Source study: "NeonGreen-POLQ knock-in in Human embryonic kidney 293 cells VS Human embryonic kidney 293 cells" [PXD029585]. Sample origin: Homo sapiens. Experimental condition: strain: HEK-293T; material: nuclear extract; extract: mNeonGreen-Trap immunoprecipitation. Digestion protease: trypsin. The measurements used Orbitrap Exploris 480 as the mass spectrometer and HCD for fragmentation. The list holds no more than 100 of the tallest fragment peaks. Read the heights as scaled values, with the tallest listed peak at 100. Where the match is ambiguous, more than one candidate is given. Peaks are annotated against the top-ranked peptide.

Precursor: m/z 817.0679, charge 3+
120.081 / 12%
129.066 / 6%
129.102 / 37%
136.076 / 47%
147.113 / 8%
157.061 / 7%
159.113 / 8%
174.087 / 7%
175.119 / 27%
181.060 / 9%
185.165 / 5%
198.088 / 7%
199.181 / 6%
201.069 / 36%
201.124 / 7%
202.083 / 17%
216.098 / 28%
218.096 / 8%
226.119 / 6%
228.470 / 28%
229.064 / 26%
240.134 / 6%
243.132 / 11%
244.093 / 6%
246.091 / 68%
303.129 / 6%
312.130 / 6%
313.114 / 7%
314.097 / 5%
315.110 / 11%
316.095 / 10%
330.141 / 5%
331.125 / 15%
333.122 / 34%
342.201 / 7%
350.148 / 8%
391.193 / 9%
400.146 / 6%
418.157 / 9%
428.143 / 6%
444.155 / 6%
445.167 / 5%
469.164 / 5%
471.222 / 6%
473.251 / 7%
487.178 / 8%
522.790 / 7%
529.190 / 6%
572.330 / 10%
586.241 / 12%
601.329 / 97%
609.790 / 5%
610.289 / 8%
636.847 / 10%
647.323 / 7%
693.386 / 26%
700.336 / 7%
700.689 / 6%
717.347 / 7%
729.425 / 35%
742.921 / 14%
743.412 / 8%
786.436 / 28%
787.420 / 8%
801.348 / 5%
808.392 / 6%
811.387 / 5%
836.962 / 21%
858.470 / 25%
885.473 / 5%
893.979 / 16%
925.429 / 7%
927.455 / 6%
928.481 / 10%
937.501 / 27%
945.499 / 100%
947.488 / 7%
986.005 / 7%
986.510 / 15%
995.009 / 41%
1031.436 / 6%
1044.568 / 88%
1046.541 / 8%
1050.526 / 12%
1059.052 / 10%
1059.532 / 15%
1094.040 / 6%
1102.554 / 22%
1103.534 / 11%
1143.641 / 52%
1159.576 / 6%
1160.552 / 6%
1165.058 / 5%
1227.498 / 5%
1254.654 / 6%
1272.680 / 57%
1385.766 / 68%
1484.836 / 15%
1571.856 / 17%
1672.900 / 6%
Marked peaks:
175.12  y1 +R
391.19  y3 +SE
601.33  y5 +PL
729.43  y6 +K
858.47  y7 +E
945.50  y8 +S
473.25  y8 2+
1044.57  y9 +V
522.79  y9 2+
1143.64  y10 +V
572.33  y10 2+
1272.68  y11 +E
636.85  y11 2+
1385.77  y12 +L
693.39  y12 2+
1484.84  y13 +V
742.92  y13 2+
1571.86  y14 +S
786.44  y14 2+
1672.90  y15 +T
836.96  y15 2+
893.98  y16 2+ +N
937.50  y17 2+ +S
995.01  y18 2+ +D
1059.05  y19 2+ +Q
1102.55  y20 2+ +S
1159.58  y21 2+ +N
246.09  b2 +MN
333.12  b3 +S
928.48  y8-NH3
1254.65  y11-H2O
885.47  y16-NH3 2+
986.01  y18-H2O 2+
1050.53  y19-NH3 2+
1094.04  y20-NH3 2+
229.06  b2-NH3
315.11  b3-H2O
316.10  b3-NH3
444.16  b4-NH3
218.10  a2
811.39  prec-NH3 3+
174.09  internal NS-CO
198.09  internal SQ-H2O
201.12  internal LS
202.08  internal NS
216.10  internal SQ
243.13  internal LE
244.09  internal QD
303.13  internal SNT
312.13  internal NSQ-H2O
313.11  internal SQD-H2O
330.14  internal NSQ
331.13  internal SQD
342.20  internal VLE
418.16  internal SQDS
445.17  internal NSQD
986.51  y18-H2O 2+ isotope
Candidate: MNSQDSNTSVLEVVSEKPLSER
Confidence in the match: very strong
Also possible: -
Chemical formula: C100H169N29O40S; Calculated mass: 2448.1802 Da; Matched intensity: 74%; Backbone bonds with an ion: 19 of 21; Species: Homo sapiens; Observed mass: 2448.182 Da; Residues whose order the peaks leave open: P18-L19, S20-E21